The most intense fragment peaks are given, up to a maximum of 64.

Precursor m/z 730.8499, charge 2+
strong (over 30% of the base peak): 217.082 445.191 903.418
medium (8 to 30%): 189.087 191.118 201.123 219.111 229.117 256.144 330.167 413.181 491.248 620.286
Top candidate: TDLDLPWEQTDK
Match confidence: 0.99
Modified residues: none
Chemical formula: C64H97N15O24
Mass error: +1.5 ppm
Bond coverage: 6 of 11
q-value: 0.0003
Measured neutral mass: 1459.685 Da
Stretches of unproven order: T1-D2, P6-W7, Q9-K12
Matched peaks: 189.09: a2; 201.12: int. DL-CO; 217.08: b2; 229.12: int. DL; 330.17: b3; 413.18: int. PWE; 445.19: b4; 491.25: y4; 620.29: y5; 903.42: y7

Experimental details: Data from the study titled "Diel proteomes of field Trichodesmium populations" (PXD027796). Recorded for this sample: organism: Trichodesmium; material: colonies of mixed morphology; setting: open ocean surface, subtropical Atlantic; extract: SDS protein extract, tryptic digest. Proteins were proteolysed with trypsin. The instrument was Q Exactive HF.